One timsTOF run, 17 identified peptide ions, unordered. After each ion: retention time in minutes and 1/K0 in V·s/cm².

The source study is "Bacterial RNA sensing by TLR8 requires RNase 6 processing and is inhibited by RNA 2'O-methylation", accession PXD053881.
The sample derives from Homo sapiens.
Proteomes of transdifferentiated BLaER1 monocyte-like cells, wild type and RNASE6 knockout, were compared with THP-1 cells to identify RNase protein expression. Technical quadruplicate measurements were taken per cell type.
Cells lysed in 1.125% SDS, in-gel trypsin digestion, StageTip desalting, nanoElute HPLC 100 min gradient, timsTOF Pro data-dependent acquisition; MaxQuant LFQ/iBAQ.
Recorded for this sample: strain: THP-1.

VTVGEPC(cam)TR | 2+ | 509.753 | 12.2 min | 0.830
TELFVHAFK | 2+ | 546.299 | 42.6 min | 0.882
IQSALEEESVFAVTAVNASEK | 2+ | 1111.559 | 77.0 min | 1.193
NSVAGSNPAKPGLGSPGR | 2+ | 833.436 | 14.0 min | 1.084
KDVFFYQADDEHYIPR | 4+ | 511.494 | 55.8 min | 0.785
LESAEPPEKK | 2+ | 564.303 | 6.6 min | 0.881
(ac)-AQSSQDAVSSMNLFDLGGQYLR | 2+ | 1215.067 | 88.3 min | 1.267
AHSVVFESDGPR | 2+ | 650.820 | 16.8 min | 0.944
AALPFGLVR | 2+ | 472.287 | 66.9 min | 0.788
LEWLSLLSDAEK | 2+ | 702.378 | 87.0 min | 1.005
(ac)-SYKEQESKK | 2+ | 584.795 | 8.8 min | 0.884
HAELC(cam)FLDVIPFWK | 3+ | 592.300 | 90.1 min | 0.877
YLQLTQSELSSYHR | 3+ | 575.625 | 47.0 min | 0.875
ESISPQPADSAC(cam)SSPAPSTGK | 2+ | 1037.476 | 24.6 min | 1.151
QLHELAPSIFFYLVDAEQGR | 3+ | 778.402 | 89.6 min | 0.934
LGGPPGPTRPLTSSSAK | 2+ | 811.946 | 19.3 min | 1.047
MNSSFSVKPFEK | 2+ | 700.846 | 38.9 min | 0.988